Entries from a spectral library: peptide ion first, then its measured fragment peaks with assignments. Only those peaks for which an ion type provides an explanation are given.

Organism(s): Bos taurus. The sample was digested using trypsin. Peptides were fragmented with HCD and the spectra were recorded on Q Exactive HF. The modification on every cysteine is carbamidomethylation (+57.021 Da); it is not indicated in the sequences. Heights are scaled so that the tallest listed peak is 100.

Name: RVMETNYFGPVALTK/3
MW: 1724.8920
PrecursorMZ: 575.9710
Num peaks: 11
147.112 67 y1
248.160 28 y2
254.150 23 int. GPV
268.163 18 int. PVA
516.256 33 b4
617.309 22 b5
628.396 29 y6
685.422 63 y7
731.348 100 b6
832.495 41 y8
894.401 43 b7
Certainty: 99%

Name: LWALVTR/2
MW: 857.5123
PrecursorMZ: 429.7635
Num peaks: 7
159.092 26 W immonium
175.120 32 y1
272.176 33 a2
300.171 22 b2
488.317 29 y4
559.360 100 y5
745.429 19 y6
Certainty: 95%

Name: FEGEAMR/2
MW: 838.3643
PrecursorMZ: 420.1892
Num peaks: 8
175.119 37 y1
249.124 62 a2
258.108 9 int. GEA
277.119 13 b2
377.196 18 y3
563.261 100 y5
674.295 10 y6-H2O
692.300 34 y6
Certainty: 95%